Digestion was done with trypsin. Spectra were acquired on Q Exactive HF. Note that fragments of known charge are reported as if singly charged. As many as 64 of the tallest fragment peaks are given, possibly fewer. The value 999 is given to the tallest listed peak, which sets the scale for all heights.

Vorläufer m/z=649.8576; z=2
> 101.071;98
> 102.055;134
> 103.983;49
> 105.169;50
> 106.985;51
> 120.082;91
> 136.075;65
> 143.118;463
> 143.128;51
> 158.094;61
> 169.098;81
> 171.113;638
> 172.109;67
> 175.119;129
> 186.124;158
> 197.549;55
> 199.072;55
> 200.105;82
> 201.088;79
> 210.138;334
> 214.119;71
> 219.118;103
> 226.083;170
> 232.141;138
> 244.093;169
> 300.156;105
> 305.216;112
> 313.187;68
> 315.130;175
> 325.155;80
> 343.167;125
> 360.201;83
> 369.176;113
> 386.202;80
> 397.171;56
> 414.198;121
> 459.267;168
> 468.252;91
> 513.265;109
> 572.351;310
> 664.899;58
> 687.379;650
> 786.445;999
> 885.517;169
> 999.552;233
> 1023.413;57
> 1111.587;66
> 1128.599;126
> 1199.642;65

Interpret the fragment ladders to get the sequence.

Precursor m/z = 649.8576, charge = 2+, neutral mass = 1297.701 Da.

From a start of water plus a proton (19.018), the y ions read from the C-terminal end:
y1 175.119: +156.101 = R
y2 232.141: +57.022 = G
y3 360.201: +128.060 = Q
y4 459.267: +99.066 = V
y5 572.351: +113.084 = L/I
y6 687.379: +115.028 = D
y7 786.445: +99.066 = V
y8 885.517: +99.072 = V
y9 999.552: +114.035 = N
y10 1128.599: +129.047 = E
y11 1199.642: +71.043 = A
Last y -> MH+ (whole peptide): 99.07 = V

b series, reading in from the N-terminus, initial value a proton (1.007):
b2 171.113: +170.106 = a gap, perhaps A + V, or G + L/I
b3 300.156: +129.043 = E
b4 414.198: +114.042 = N
b5 513.265: +99.067 = V

Record: peptide VAENVVDIVQGR, matched; mass 1297.699 Da, calculated. Telling L from I takes more than these masses.

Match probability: 99%
Fragment annotation: 175.119 (y1), 232.141 (y2), 360.201 (y3), 459.267 (y4), 572.351 (y5), 687.379 (y6), 786.445 (y7), 885.517 (y8), 999.552 (y9), 1128.599 (y10), 1199.642 (y11), 171.113 (b2), 300.156 (b3), 414.198 (b4), 513.265 (b5), 158.094 (y1-NH3), 1111.587 (y10-NH3), 397.171 (b4-NH3), 143.118 (a2), 386.202 (a4), 186.124 (NV-CO internal), 201.088 (AE internal), 214.119 (NV internal), 226.083 (EN-H2O internal), 244.093 (EN internal), 313.187 (NVV internal), 315.130 (AEN internal), 101.071 (Q immonium), 102.055 (E immonium)